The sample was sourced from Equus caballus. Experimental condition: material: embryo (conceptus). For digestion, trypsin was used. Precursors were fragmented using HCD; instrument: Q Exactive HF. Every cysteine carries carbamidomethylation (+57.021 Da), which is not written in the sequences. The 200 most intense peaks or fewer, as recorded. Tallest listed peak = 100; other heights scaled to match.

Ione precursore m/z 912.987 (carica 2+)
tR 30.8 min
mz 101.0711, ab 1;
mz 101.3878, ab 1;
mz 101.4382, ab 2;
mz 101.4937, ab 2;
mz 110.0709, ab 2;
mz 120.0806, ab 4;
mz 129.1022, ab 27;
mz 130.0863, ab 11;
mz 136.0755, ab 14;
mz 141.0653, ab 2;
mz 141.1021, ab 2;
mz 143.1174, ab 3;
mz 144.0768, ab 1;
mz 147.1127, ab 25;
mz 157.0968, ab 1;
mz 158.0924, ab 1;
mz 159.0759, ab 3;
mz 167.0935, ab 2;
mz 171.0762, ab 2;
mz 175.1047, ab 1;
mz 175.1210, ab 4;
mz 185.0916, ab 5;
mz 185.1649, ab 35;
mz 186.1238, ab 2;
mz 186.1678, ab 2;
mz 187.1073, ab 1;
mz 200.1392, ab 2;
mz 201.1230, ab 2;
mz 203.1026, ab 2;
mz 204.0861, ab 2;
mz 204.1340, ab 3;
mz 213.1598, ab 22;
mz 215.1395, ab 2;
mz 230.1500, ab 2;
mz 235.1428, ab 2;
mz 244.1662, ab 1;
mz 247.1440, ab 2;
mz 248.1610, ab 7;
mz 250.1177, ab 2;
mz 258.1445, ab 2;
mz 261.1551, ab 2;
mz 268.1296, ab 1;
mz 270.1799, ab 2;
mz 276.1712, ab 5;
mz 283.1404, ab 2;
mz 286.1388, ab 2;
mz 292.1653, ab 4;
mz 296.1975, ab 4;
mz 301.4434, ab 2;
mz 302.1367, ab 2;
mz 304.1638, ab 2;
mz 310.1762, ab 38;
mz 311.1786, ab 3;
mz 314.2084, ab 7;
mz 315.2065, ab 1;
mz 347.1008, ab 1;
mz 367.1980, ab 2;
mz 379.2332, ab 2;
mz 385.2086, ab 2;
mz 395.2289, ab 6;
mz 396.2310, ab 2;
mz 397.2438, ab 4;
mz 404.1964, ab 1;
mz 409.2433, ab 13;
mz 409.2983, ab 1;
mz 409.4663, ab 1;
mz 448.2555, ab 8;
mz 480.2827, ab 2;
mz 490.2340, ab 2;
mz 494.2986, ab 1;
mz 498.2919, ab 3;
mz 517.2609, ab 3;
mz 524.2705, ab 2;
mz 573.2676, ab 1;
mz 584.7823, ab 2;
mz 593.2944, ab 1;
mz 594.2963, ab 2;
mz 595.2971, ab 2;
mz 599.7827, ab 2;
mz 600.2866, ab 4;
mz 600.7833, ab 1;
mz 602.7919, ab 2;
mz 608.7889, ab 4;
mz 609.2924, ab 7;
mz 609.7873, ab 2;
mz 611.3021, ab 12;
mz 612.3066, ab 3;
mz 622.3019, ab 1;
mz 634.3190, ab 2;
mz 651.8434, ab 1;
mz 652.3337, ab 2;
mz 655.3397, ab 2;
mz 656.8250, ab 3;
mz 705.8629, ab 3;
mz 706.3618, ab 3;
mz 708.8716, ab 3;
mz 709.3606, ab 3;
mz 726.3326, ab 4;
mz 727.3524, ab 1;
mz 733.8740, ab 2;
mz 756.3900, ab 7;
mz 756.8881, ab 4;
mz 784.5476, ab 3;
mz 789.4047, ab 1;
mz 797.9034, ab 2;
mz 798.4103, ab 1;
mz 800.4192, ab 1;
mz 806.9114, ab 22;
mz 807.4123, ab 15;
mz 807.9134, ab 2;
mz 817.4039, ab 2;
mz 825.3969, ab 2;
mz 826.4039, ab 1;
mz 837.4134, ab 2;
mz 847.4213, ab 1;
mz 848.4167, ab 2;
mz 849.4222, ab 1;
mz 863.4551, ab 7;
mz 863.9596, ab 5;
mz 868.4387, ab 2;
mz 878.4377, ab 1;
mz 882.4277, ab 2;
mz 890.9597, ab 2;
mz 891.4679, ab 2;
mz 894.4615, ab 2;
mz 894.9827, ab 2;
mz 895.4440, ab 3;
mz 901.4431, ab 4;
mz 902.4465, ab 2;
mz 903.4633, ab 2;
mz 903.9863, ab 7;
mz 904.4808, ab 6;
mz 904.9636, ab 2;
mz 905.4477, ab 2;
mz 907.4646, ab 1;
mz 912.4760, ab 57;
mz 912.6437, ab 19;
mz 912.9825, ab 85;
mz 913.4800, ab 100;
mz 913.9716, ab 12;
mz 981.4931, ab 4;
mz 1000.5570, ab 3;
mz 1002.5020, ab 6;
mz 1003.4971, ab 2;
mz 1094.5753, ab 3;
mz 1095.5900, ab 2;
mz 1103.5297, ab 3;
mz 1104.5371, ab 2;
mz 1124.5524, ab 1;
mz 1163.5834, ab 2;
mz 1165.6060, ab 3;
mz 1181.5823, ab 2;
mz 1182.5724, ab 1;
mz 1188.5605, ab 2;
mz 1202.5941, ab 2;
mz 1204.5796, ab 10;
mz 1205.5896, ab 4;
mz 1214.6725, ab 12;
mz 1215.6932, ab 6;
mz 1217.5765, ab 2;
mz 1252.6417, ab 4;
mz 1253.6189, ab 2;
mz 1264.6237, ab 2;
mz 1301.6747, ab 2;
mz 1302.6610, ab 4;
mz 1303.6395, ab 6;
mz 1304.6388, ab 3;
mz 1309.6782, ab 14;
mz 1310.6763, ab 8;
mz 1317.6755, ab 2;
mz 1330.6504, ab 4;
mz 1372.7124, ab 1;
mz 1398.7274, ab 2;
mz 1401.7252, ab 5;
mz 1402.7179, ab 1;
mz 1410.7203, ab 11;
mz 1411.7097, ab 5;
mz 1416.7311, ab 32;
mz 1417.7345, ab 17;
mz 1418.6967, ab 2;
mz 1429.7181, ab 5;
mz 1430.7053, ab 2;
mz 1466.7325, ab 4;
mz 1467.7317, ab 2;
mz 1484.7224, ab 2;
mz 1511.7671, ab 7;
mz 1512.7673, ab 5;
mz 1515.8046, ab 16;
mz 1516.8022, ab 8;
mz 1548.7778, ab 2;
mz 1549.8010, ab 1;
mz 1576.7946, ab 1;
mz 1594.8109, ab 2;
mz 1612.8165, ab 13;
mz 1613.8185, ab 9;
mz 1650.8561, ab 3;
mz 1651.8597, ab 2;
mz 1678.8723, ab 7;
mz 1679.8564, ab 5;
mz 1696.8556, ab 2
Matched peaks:
147.1127  y1 +K
310.1762  y2 +Y
409.2433  y3 +V
524.2705  y4 +D
611.3021  y5 +S
726.3326  y6 +D
825.3969  y7 +V
981.4931  y8 +R
1094.5753  y9 +I
1165.6060  y10 +A
1252.6417  y11 +S
1309.6782  y12 +G
655.3397  y12++
1410.7203  y13 +T
705.8629  y13++
1511.7671  y14 +T
756.3900  y14++
1612.8165  y15 +T
806.9114  y15++
863.4551  y16++ +I
213.1598  b2 +VI
314.2084  b3 +T
1214.6725  b12
1416.7311  b14 +SD
708.8716  b14++
1515.8046  b15 +V
1678.8723  b16 +Y
129.1022  y1-H2O
130.0863  y1-NH3
292.1653  y2-H2O
593.2944  y5-H2O
1594.8109  y15-H2O
797.9034  y15-H2O++
296.1975  b3-H2O
397.2438  b4-H2O
498.2919  b5-H2O
1398.7274  b14-H2O
185.1649  a2
903.9863  parent-H2O++
912.9825  parent++
141.0653  internal TG-H2O
159.0759  internal TG
185.0916  internal TT-H2O
203.1026  internal TT
215.1395  internal IT
302.1367  internal VDS
136.0755  Imm-Y
186.1678  a2 isotope
311.1786  y2 isotope
612.3066  y5 isotope
706.3618  y13++ isotope
756.8881  y14++ isotope
798.4103  y15-H2O++ isotope
807.4123  y15++ isotope
807.9134  y15++ 2nd isotope
826.4039  y7 isotope
863.9596  y16++ isotope
904.4808  parent-H2O++ isotope
913.4800  parent++ isotope
1310.6763  y12 isotope
1417.7345  b14 isotope
1512.7673  y14 isotope
1516.8022  b15 isotope
1613.8185  y15 isotope
First choice: VITTTGSAIRVDSDVYK (confident)
Mods: none
Formula: C79H133N21O28
Calculated mass: 1823.9629 Da
Bonds covered: 16 of 16
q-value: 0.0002
Measured neutral mass: 1823.959 Da
Order not fixed by the main ion series: none